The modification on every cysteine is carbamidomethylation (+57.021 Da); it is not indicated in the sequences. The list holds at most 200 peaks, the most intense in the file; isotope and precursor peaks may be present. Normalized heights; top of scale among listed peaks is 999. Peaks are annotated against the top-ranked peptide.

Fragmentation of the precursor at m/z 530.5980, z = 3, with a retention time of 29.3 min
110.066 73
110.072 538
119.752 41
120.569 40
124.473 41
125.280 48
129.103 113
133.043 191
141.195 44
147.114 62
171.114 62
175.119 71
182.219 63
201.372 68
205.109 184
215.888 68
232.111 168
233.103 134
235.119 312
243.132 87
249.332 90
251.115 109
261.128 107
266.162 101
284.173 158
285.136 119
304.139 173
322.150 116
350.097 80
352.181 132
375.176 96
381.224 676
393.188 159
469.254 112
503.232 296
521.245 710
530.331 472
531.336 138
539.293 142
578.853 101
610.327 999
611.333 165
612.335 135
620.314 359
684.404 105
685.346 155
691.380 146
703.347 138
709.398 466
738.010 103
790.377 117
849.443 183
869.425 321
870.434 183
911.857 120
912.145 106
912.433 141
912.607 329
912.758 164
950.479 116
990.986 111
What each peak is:
- 110.07: imm H
- 129.10: y1-H2O
- 133.04: imm C(cam)
- 147.11: y1
- 171.11: internal VA
- 233.10: b2-H2O
- 235.12: internal PH
- 251.12: b2
- 261.13: b5 2+
- 266.16: y2-H2O
- 284.17: y2
- 304.14: b3-H2O
- 322.15: b3
- 352.18: b7-H2O 2+
- 375.18: b4-H2O
- 381.22: y3
- 393.19: b4
- 503.23: b5-H2O
- 521.25: b5
- 539.29: y5
- 610.33: y6
- 611.33: y6 isotope
- 612.34: y6 2nd isotope
- 620.31: b6
- 691.38: y7-H2O
- 703.35: b7-H2O
- 709.40: y7
- 869.43: y8
- 870.43: y8 isotope
Potential peptides:
* (+42.01)-AHAAQVTCVAASPHK [99%]
PTMs: acetylation on the N-terminus
Theoretical neutral mass: 1588.7780 Da
Precursor error: -3.7 ppm
Matched intensity: 65%
Backbone bonds with an ion: 12 of 14
From protein: Methylosome protein WDR77 (WDR77, Q9BQA1)
Measured neutral mass: 1588.772 Da
Order taken from the database: A1-H2, A11-S12

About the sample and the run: Sampled organism(s): Homo sapiens. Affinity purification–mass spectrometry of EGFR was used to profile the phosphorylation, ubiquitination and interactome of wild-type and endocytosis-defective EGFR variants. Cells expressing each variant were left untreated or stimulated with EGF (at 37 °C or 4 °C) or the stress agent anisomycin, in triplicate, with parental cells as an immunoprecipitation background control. Sample conditions: material: cells; genotype: wild type EGFR; extract: EGFR immunoprecipitate; method: AP-MS, Q Exactive. Digestion protease: trypsin. Note that fragmentation was by HCD.